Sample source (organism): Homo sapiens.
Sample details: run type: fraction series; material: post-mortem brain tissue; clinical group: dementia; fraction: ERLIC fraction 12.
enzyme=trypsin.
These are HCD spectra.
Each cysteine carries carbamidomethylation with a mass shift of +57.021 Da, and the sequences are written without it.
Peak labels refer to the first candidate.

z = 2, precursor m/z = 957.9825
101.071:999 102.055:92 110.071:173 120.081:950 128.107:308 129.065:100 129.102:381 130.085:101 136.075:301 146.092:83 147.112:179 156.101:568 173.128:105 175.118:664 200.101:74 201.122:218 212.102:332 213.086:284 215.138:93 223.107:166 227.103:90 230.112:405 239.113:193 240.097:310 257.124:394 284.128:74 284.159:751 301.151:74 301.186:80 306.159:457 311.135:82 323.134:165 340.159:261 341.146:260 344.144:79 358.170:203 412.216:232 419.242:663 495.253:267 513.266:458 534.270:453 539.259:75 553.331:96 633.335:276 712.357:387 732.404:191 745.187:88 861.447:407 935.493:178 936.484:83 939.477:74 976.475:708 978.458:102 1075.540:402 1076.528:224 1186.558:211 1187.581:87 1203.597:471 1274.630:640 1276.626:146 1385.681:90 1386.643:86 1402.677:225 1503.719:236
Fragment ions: 101.071 -> Imm-Q, 284.159 -> b2+, 976.475 -> y8+, 175.118 -> y1+, 419.242 -> y3+, 1274.630 -> y11+, 156.101 -> b1+, 1203.597 -> y10+, 513.266 -> b4+, 306.159 -> y2+, 534.270 -> y4+, 861.447 -> y7+, 230.112 -> internal QT, 1075.540 -> y9+, 257.124 -> internal QQ, 712.357 -> b6+, 212.102 -> internal QT-H2O, 128.107 -> a1+, 633.335 -> y5+, 495.253 -> b4-H2O+, 340.159 -> internal QQT-H2O, 412.216 -> b3+, 1186.558 -> y10-NH3+, 358.170 -> internal QQT, 732.404 -> y6+, 102.055 -> Imm-E, 1385.681 -> y12-NH3+, 344.144 -> internal VDE, 200.101 -> internal QA, 301.151 -> internal TQA, 939.477 -> b8+
Leading candidate: [Acetyl]-LQQTQAQVDEVVDIMR (confidence 0.99)
Mods: acetylation on the N-terminus
Elemental formula: C80H135N23O29S
Calculated monoisotopic mass: 1913.9517 Da
Precursor error: -0.6 ppm
Matched intensity: 66%
Protein match: Vesicle-associated membrane protein 2 (VAMP2, P63027)
Location: 32-47
Precursor neutral mass: 1913.950 Da
Order not fixed by the main ion series: none